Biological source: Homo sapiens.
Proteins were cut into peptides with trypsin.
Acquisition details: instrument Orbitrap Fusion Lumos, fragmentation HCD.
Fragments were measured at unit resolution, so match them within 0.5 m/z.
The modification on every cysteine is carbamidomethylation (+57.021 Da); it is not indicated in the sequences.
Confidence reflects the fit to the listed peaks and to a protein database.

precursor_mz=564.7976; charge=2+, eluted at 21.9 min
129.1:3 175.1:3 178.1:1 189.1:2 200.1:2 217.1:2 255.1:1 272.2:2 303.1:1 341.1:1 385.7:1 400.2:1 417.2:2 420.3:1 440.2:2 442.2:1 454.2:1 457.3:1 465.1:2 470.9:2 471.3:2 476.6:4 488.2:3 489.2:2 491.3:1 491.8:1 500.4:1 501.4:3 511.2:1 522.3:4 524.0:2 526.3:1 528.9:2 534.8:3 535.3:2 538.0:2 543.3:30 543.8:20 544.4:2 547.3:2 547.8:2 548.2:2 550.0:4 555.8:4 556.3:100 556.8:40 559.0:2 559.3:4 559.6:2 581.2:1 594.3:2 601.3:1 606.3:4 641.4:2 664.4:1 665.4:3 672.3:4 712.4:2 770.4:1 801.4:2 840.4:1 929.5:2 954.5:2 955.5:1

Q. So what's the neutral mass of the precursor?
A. First m/z − 1.00728, then × 2: 1127.581 Da.

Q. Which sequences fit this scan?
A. [+43.0058]-RQEAIAQNR [0.85]

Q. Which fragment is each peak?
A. p-H2O(2+) at 555.8 | y6 at 672.3 | y1 at 175.1 | y4 at 488.2 | y8 at 929.5 | b5 at 641.4

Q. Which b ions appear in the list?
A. b5.

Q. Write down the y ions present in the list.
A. y1, y4, y6 and y8.